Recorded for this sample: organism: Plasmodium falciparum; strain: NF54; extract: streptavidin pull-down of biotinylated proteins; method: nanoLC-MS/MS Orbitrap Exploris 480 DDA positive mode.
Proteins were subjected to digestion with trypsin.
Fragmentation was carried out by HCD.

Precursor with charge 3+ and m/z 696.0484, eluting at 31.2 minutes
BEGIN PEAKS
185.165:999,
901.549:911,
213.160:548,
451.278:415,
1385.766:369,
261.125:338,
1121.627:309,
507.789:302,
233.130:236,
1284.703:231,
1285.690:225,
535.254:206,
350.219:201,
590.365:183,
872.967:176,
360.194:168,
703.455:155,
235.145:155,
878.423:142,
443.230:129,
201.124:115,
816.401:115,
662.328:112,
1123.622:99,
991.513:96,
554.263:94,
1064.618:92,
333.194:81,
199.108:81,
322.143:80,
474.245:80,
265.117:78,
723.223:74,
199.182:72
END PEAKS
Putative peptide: IVEPYVTYGYPTLSTVRK
Reliability: 99%
Mass error: +4.2 ppm; Bonds covered: 9 of 17; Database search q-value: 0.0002; Precursor neutral mass: 2085.123 Da; Order not fixed by the main ion series: I1-V2, P4-V6, P11-T12, S14-K18
What each peak is: 185.165 = a2; 199.108 = PT internal; 201.124 = VT internal; 213.160 = b2; 233.130 = PY-CO internal; 261.125 = PY internal; 265.117 = TY internal; 322.143 = TYG internal; 360.194 = PYV internal; 451.278 = y8^2; 590.365 = y5; 703.455 = y6; 872.967 = y15^2; 901.549 = y8; 1064.618 = y9; 1121.627 = y10; 1284.703 = y11; 1385.766 = y12